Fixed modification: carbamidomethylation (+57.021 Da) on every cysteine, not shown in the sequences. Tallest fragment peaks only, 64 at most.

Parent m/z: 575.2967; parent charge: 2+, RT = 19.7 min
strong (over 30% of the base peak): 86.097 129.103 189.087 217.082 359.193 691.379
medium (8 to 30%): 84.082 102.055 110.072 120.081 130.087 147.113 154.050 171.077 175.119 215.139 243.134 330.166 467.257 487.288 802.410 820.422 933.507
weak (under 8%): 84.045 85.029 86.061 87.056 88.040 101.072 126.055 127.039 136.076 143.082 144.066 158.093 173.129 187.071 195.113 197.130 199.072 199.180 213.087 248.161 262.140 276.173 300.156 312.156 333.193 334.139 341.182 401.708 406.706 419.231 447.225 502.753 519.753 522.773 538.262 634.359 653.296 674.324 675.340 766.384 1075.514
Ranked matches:
#1 SELEGFKPDK, near certain, 99%
Mass error: +6.5 ppm
Intensity explained: 81%
Bonds covered: 8 of 9
Observed mass: 1148.579 Da
Marked peaks: [(147.113, "y1 +K"), (262.140, "y2 +D"), (359.193, "y3 +P"), (487.288, "y4 +K"), (634.359, "y5 +F"), (691.379, "y6 +G"), (820.422, "y7 +E"), (933.507, "y8 +L"), (467.257, "y8^2"), (217.082, "b2 +SE"), (330.166, "b3 +L"), (129.103, "y1-H2O"), (130.087, "y1-NH3"), (341.182, "y3-H2O"), (802.410, "y7-H2O"), (401.708, "y7-H2O^2"), (522.773, "y9-H2O^2"), (199.072, "b2-H2O"), (312.156, "b3-H2O"), (189.087, "a2"), (187.071, "internal EG"), (213.087, "internal PD"), (215.139, "internal EL-CO"), (243.134, "internal EL"), (276.173, "internal FK"), (300.156, "internal LEG"), (333.193, "internal GFK"), (334.139, "internal EGF"), (447.225, "internal LEGF"), (84.045, "Imm-E-H2O"), (84.082, "Imm-K-NH3"), (86.097, "Imm-L/I"), (88.040, "Imm-D"), (102.055, "Imm-E"), (120.081, "Imm-F")]

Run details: The digesting enzyme was trypsin. Acquisition instrument: Q Exactive HF.